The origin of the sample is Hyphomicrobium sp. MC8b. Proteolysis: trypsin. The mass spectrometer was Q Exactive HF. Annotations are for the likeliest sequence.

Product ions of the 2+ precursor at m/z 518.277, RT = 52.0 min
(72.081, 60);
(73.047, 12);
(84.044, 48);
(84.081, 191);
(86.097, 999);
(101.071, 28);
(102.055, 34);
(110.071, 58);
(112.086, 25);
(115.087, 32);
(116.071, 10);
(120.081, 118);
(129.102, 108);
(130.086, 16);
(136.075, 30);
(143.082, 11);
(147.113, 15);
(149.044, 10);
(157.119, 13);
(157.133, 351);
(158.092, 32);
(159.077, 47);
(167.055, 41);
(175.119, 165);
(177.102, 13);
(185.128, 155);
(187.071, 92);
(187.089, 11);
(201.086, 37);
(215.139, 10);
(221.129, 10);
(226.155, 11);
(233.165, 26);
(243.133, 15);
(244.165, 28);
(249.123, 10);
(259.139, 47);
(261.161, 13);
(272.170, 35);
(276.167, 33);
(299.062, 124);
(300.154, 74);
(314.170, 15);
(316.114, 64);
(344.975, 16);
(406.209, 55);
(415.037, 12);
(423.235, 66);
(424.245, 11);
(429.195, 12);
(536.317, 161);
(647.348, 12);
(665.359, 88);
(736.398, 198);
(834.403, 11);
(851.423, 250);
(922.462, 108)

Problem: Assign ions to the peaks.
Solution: 175.12 is y1, 423.24 is y3, 665.36 is y5, 736.40 is y6, 851.42 is y7, 922.46 is y8, 185.13 is b2, 300.15 is b3, 158.09 is y1-NH3, 406.21 is y3-NH3, 647.35 is y5-H2O, 834.40 is y7-NH3, 157.13 is a2, 159.08 is internal AD-CO, 187.07 is internal AD, 215.14 is internal IE-CO, 221.13 is internal TF-CO, 243.13 is internal IE, 249.12 is internal TF, 314.17 is internal AIE, 429.20 is internal DAIE, 84.04 is imm. E-H2O, 86.10 is imm. L/I, 102.06 is imm. E, 112.09 is imm. R-NH3, 120.08 is imm. F

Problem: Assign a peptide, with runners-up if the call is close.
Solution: IADAIETFR, 85% or IADAEITFR, 10%

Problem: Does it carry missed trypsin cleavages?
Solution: No, none.

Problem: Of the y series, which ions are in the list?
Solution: y1, y3, y5, y6, y7 and y8.

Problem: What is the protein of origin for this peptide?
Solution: Transketolase (HYPDE_26213, N0B9Y6, Hyphomicrobium denitrificans), residues 223 to 231.

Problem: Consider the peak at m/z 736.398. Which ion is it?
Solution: The peak at m/z 736.398 is the ion y6, which here means the last 6 residues (AIETFR), charge 1+.